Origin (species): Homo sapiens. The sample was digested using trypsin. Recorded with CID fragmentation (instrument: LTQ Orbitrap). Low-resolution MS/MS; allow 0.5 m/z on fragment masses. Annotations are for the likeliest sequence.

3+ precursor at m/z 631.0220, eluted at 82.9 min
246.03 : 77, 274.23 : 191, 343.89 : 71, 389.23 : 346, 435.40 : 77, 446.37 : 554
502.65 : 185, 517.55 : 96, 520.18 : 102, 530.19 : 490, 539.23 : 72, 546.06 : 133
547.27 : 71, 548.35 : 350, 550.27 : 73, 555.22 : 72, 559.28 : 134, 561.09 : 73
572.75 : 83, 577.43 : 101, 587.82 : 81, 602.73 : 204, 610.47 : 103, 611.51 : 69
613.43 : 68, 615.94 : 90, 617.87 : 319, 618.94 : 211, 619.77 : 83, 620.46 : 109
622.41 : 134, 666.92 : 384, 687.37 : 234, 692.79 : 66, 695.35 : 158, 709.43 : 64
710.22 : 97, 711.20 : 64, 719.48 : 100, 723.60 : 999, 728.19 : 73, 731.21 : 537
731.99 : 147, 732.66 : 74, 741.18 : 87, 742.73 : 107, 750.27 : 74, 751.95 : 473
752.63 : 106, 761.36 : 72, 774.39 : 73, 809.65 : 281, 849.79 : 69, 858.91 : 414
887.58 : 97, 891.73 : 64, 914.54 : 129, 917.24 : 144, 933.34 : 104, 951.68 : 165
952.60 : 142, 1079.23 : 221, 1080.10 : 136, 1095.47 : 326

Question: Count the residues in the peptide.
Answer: It has 18 residues.

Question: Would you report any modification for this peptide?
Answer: Modifications to report: none.

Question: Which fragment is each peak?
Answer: 274.23 y2; 389.23 y3; 559.28 y5; 687.37 y6; 887.58 y8; 572.75 y11(2+); 891.73 b9; 502.65 b10(2+); 602.73 b12(2+); 666.92 b13(2+); 723.60 b14(2+); 751.95 b15(2+); 809.65 b16(2+); 858.91 b17(2+); 620.46 y12-18(2+); 719.48 a7; 446.37 y4 or b9(2+)

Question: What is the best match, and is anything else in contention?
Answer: AHIQALISGIEAQLGDVR
Confidence: 0.99
Alternative assignments: n/a

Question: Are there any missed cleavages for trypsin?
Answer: None present.

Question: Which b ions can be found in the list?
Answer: b9, b10, b12, b13, b14, b15, b16 and b17.